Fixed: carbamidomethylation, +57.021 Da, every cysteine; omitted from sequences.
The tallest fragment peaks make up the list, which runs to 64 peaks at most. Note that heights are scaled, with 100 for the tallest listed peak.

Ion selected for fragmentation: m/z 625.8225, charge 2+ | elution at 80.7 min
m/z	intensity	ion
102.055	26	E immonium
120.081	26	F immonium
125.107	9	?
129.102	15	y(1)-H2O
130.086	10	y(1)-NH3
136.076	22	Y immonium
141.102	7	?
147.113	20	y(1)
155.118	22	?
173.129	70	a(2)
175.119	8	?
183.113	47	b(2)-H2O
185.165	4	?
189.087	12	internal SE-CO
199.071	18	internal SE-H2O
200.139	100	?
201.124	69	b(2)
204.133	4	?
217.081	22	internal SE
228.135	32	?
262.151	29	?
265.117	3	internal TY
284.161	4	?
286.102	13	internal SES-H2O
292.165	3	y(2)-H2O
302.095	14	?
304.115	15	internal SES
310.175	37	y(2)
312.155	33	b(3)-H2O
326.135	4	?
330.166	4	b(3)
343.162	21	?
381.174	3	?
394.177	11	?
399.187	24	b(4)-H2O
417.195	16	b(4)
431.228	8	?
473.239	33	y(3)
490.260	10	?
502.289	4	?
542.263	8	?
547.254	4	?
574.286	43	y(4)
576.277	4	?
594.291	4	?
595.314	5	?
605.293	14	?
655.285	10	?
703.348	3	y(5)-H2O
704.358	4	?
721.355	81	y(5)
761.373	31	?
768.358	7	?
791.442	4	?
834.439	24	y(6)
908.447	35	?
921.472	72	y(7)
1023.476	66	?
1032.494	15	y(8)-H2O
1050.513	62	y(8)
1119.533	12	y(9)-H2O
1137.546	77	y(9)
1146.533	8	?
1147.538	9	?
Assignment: LSESIFTYYK
Estimated probability: 0.90
Modifications: none
Elemental formula: C60H87N11O18
Calculated mass: 1249.6231 Da
Precursor error: +5.9 ppm
Bonds covered: 9 of 9
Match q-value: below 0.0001
Precursor neutral mass: 1249.630 Da

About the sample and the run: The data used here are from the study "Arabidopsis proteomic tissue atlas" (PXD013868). Sample species: Arabidopsis thaliana. The sample: strain: Columbia-0; genotype: wild type. Protease: trypsin. Recorded with HCD fragmentation (instrument: Q Exactive HF).